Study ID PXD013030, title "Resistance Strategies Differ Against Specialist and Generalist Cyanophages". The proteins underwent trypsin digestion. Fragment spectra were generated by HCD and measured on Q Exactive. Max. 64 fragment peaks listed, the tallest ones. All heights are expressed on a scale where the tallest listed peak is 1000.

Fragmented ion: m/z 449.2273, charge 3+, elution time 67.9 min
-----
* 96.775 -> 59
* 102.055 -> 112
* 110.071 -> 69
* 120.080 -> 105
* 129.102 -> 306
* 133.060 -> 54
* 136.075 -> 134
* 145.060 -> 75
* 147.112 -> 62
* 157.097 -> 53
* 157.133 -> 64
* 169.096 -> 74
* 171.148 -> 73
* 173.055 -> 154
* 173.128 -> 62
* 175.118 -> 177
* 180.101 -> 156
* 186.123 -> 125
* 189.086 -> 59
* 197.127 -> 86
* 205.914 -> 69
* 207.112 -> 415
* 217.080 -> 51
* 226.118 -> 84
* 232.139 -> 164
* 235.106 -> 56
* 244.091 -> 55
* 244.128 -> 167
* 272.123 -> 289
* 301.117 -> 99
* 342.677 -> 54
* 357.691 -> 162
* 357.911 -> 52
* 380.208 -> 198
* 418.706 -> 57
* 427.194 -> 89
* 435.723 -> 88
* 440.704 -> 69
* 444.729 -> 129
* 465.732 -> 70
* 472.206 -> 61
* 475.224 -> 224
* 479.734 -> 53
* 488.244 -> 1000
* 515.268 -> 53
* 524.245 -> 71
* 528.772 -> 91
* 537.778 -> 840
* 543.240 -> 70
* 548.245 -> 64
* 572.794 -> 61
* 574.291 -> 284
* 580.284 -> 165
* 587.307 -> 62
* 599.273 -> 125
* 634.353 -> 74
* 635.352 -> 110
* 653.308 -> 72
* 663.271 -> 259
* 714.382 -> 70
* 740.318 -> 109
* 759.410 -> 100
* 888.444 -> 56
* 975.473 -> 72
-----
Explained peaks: 175.118 y1 +R, 232.139 y2 +G, 475.224 y4 +NE, 574.291 y5 +V, 759.410 y6 +K[Carbamidomethyl], 380.208 y6++, 888.444 y7 +E, 444.729 y7++, 975.473 y8 +S, 488.244 y8++, 537.778 y9++ +V, 587.307 y10++ +V, 173.055 b2 +DG, 272.123 b3 +V, 435.723 y7-H2O++, 479.734 y8-NH3++, 528.772 y9-H2O++, 145.060 a2, 244.128 a3, 129.102 int(GV-CO), 157.097 int(GV), 189.086 int(SE-CO), 217.080 int(SE), 244.091 int(NE), 102.055 E immonium
Top candidate: DGVVSEK[Carbamidomethyl]VNEGR, probability 0.90
Modified residues: carbamidomethylation on K7; Formula: C54H92N18O22; Intensity explained: 56%; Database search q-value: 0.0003; Measured neutral mass: 1344.660 Da